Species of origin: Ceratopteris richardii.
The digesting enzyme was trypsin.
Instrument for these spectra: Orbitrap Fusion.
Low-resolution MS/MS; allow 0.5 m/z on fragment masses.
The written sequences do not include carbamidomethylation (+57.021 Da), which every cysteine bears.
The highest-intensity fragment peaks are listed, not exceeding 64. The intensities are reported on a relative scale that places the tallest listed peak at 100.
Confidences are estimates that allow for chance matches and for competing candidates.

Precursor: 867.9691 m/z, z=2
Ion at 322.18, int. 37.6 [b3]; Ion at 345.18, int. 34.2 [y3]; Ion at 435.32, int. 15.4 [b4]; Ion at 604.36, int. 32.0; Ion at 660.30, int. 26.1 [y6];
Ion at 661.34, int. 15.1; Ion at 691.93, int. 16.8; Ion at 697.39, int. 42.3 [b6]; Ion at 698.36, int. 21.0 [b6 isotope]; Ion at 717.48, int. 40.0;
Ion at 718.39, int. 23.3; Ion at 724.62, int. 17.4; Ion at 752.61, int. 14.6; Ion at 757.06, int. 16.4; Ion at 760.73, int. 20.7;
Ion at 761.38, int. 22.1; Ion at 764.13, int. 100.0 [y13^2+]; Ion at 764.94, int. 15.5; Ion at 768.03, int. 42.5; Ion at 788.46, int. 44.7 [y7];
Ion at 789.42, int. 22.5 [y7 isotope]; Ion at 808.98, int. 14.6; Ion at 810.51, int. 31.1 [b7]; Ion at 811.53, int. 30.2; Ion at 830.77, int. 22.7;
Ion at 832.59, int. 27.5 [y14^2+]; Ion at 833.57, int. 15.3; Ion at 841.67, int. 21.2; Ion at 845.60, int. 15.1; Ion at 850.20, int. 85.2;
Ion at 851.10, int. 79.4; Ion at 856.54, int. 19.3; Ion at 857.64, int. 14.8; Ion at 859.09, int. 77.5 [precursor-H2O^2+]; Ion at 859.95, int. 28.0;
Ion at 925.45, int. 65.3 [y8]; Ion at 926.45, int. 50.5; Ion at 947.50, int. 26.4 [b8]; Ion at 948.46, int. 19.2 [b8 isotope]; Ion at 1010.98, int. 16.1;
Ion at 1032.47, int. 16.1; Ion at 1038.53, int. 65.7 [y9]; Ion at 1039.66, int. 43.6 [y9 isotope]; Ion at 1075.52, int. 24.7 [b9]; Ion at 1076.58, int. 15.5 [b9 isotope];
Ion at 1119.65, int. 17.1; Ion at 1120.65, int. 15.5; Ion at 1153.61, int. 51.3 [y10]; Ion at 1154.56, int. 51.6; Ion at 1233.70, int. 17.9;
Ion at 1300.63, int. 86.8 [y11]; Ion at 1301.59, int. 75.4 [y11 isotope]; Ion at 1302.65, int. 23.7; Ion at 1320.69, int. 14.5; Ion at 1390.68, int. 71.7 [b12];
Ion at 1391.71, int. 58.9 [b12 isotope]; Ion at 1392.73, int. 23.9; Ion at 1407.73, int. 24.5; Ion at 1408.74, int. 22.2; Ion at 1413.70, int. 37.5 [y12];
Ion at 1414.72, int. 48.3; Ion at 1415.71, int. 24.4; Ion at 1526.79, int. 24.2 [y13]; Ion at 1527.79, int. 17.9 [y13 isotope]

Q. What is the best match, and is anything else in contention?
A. AHLLFDLHQTVDGLR
Certainty: very high, 99%

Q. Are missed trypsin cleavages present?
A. None.

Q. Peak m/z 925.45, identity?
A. m/z 925.45 is due to y8, that is, the last 8 residues (HQTVDGLR), charge 1+.

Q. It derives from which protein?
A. Adenylosuccinate synthetase, chloroplastic (PURA, A0A8T2QQL3), residues 177 to 191.

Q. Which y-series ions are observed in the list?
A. y3, y6, y7, y8, y9, y10, y11, y12, y13 and y14.